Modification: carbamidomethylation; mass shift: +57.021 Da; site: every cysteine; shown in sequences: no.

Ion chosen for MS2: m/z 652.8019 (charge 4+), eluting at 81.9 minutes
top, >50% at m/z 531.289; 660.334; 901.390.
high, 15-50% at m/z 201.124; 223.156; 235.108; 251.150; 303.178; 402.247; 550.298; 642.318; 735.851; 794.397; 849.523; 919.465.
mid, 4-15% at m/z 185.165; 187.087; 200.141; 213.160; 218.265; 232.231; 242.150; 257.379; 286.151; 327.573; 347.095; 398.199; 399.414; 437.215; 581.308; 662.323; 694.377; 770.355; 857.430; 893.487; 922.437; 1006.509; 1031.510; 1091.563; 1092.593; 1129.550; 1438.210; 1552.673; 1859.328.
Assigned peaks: {"y2": 303.18, "y3": 402.25, "y4": 531.29, "y5": 660.33, "y7": 922.44, "b2": 251.15, "b4": 437.22, "b5": 550.30, "b13^2+": 735.85, "b16^2+": 901.39, "y2-NH3": 286.15, "y5-H2O": 642.32, "b14-H2O^2+": 770.36, "a2": 223.16, "int. FS": 235.11}
Match: HIGELYSNSQHGFSEDFEEVQR 0.90
Modified residues: none
Molecular formula: C113H162N32O40
Theoretical neutral mass: 2607.1626 Da
Matched intensity: 60%
Bonds covered: 10 of 21
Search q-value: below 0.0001
Protein's organism: Mus musculus
Order not fixed by the main ion series: H1-I2, G3-E4, Y6-F13, S14-E15, Q21-R22

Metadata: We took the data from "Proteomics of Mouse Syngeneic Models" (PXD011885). Organism: Mus musculus. Sample conditions: strain: RENCA; tumor type: renal cancer; extract: membrane-enriched fraction. Digestion of the proteins employed trypsin. Instrument and fragmentation method: Q Exactive, HCD.